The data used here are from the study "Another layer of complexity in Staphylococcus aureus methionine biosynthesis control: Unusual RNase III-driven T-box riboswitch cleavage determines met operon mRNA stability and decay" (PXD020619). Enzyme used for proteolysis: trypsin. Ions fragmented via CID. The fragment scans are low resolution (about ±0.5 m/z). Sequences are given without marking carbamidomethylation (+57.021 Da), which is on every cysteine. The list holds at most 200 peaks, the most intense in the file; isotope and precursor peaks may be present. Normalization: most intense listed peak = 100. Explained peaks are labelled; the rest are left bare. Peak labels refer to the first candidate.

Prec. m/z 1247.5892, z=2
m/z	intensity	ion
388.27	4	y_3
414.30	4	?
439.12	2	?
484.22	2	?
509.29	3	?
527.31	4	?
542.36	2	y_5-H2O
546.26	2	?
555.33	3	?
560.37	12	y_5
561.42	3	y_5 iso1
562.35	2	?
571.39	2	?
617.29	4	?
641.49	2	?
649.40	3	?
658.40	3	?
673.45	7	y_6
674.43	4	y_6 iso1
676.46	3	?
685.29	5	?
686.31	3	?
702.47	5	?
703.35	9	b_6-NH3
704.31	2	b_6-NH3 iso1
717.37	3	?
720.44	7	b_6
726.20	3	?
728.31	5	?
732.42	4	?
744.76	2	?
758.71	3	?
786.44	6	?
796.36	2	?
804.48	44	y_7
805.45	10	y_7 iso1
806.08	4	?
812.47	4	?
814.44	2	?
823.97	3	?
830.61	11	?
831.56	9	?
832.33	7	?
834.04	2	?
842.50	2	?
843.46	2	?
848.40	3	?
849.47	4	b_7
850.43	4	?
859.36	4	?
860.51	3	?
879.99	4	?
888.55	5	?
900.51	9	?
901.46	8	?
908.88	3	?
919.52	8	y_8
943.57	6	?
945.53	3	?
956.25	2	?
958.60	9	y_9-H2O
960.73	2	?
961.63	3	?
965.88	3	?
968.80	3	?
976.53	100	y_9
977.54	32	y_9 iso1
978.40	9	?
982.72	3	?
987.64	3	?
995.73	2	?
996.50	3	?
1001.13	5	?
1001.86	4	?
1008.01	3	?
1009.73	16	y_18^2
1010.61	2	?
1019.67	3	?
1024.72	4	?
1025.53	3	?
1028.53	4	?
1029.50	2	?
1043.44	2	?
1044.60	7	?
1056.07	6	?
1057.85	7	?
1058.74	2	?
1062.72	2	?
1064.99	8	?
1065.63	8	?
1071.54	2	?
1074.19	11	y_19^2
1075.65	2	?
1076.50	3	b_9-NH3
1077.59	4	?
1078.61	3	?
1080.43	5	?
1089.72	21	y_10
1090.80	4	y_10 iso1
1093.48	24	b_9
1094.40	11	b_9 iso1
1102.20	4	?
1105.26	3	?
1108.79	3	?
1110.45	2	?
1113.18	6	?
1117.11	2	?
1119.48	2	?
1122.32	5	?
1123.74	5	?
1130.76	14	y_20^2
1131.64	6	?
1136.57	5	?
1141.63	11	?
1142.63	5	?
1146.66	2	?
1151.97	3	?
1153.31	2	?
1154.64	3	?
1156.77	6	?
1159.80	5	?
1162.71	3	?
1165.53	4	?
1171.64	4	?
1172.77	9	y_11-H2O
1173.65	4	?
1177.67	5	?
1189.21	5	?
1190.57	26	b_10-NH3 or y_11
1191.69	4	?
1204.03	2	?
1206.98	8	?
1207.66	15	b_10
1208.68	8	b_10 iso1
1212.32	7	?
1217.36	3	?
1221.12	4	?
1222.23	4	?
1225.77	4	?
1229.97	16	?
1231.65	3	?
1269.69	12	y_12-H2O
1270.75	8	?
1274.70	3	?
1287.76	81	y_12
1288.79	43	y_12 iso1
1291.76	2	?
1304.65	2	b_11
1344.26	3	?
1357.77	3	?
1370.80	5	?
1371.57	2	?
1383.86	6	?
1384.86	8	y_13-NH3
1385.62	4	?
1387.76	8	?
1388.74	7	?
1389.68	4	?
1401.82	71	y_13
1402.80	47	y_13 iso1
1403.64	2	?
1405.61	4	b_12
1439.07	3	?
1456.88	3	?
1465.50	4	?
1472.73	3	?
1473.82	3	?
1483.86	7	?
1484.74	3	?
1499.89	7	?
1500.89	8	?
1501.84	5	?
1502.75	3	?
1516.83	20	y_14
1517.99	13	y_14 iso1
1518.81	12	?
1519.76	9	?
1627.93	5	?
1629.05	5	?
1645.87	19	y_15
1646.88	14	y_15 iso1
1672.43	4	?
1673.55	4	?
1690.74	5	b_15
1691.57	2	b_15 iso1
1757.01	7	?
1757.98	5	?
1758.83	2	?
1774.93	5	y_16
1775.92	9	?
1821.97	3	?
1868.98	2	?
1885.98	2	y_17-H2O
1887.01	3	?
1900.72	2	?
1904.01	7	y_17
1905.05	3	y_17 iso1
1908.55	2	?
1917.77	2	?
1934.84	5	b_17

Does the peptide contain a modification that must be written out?
No, nothing to report.

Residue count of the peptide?
Peptide length = 22 residues.

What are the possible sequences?
AYLENEEEDNPTIGDMIGDKLK
Conf.: firm, 99%
Other possibilities: -

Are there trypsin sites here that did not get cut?
1 skipped, after K20.

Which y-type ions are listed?
y3, y5, y6, y7, y8, y9, y10, y12, y13, y14, y15, y16, y17, y18, y19 and y20.

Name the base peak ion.
The annotation at m/z 976.53 is y_9, which stands for the last 9 residues (GDMIGDKLK), charge 1+.

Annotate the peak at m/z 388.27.
It is y_3 at m/z 388.27: the last 3 residues (KLK), charge 1+.